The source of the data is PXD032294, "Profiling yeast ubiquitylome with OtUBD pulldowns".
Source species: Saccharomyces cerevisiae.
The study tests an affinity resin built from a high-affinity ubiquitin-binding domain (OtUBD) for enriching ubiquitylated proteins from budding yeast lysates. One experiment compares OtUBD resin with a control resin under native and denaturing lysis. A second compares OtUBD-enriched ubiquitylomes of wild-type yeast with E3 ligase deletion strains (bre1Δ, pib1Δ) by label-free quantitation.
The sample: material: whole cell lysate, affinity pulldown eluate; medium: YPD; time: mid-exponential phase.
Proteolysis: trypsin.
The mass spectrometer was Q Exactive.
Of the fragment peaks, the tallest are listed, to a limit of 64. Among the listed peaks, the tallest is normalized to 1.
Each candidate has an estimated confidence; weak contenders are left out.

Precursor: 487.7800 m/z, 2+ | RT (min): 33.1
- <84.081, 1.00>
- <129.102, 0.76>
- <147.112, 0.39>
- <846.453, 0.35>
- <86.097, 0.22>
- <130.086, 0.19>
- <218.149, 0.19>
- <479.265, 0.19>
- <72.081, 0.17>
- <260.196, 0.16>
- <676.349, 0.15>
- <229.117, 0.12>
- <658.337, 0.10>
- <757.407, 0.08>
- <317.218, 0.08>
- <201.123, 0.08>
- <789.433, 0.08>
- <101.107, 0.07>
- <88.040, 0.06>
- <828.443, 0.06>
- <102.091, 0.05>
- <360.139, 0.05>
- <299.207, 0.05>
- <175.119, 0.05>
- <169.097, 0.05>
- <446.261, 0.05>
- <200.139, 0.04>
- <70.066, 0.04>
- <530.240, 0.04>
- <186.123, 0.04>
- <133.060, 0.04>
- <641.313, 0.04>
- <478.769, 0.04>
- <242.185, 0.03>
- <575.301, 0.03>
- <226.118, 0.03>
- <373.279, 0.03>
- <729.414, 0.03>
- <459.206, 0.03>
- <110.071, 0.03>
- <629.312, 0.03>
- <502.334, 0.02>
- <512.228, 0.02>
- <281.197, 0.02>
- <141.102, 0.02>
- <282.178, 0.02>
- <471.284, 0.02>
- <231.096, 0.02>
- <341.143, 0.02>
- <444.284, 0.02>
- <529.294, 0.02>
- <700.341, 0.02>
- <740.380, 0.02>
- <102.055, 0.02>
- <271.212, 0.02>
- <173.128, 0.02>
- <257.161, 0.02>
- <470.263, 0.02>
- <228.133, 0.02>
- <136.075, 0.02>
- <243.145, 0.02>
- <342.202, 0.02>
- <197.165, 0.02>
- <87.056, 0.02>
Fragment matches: y1 147.112, y2 218.149, y3 317.218, y4 446.261, y5 575.301, y6 676.349, y7 789.433, y8 846.453, b2 186.123, b3 299.207, b5 529.294, b6 658.337, b7 757.407, b8 828.443, y1-18 129.102, y1-17 130.086, y2-18 200.139, y2-17 201.123, b2-17 169.097, b3-18 281.197, b3-17 282.178, b6-17 641.313, b7-17 740.380, a1 101.107, a3 271.212, a7 729.414, precursor-18^2 478.769, precursor-17^2 479.265, int EV 229.117, int TE 231.096, int TEE 360.139, int TEEV 459.206, imm. V 72.081, imm. K-17 84.081, imm. L/I 86.097, imm. E 102.055
Best match: KGITEEVAK
Reliability: 0.99
Mods: none; Elemental formula: C42H75N11O15; Intensity explained: 84%; Neutral mass: 973.545 Da; Residues whose order the peaks leave open: none